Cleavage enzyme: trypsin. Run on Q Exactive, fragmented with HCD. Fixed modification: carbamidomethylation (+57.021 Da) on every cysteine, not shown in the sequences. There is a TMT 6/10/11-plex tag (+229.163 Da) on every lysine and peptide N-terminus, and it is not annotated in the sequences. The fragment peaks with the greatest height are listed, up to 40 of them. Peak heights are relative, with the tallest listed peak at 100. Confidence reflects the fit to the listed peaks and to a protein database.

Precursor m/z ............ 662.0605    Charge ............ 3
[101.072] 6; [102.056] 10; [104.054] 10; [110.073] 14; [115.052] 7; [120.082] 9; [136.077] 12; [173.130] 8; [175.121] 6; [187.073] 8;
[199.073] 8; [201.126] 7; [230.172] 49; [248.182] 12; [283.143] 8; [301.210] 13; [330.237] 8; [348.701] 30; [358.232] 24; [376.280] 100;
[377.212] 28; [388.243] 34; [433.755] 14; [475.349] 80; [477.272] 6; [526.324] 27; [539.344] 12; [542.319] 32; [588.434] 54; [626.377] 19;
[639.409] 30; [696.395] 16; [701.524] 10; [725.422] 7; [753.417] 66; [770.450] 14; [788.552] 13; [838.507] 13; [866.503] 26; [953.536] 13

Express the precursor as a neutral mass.
Neutral mass: 1983.160 Da; formula: (m/z − 1.00728) × 3.

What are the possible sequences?
ASPGPGGLSGGESLLVK (0.99)

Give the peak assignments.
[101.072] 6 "?"; [102.056] 10 "imm E"; [104.054] 10 "?"; [110.073] 14 "?"; [115.052] 7 "internal-GG"; [120.082] 9 "?"; [136.077] 12 "?"; [173.130] 8 "internal-LS-28"; [175.121] 6 "?"; [187.073] 8 "internal-GE";
[199.073] 8 "?"; [201.126] 7 "internal-LS"; [230.172] 49 "tag ion"; [248.182] 12 "?"; [283.143] 8 "?"; [301.210] 13 "b1"; [330.237] 8 "?"; [348.701] 30 "?"; [358.232] 24 "?"; [376.280] 100 "y1";
[377.212] 28 "?"; [388.243] 34 "b2"; [433.755] 14 "?"; [475.349] 80 "y2"; [477.272] 6 "?"; [526.324] 27 "?"; [539.344] 12 "?"; [542.319] 32 "b4"; [588.434] 54 "y3"; [626.377] 19 "?";
[639.409] 30 "?"; [696.395] 16 "b6"; [701.524] 10 "y4"; [725.422] 7 "a7"; [753.417] 66 "b7"; [770.450] 14 "?"; [788.552] 13 "y5"; [838.507] 13 "a8"; [866.503] 26 "b8"; [953.536] 13 "b9"